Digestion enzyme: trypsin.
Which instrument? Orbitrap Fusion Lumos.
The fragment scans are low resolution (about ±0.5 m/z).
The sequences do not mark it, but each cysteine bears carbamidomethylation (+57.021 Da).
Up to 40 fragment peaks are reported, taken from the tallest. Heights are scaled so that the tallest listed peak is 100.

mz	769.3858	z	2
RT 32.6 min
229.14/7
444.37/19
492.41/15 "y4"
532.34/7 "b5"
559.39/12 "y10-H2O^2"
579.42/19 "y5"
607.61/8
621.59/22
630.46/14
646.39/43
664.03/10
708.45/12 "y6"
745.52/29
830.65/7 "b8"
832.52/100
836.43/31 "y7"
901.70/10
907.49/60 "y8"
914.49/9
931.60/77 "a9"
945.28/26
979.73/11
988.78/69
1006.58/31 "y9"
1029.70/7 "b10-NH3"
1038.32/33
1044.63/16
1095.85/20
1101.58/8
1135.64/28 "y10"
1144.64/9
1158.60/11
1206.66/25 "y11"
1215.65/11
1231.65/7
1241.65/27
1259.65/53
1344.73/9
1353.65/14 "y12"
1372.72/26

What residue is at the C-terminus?
Arginine, i.e. R.

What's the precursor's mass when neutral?
Using (m/z − 1.00728) × 2, the mass is 1536.757 Da.

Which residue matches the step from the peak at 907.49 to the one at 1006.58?
They sit 99.09 apart, and that matches valine (V) (residue mass 99.07).

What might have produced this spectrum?
* ALFAEVAQESPGYR, 99%

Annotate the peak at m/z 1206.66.
It is y11 at m/z 1206.66: the last 11 residues (AEVAQESPGYR), charge 1+.

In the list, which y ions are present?
y4, y5, y6, y7, y8, y9, y10, y11 and y12.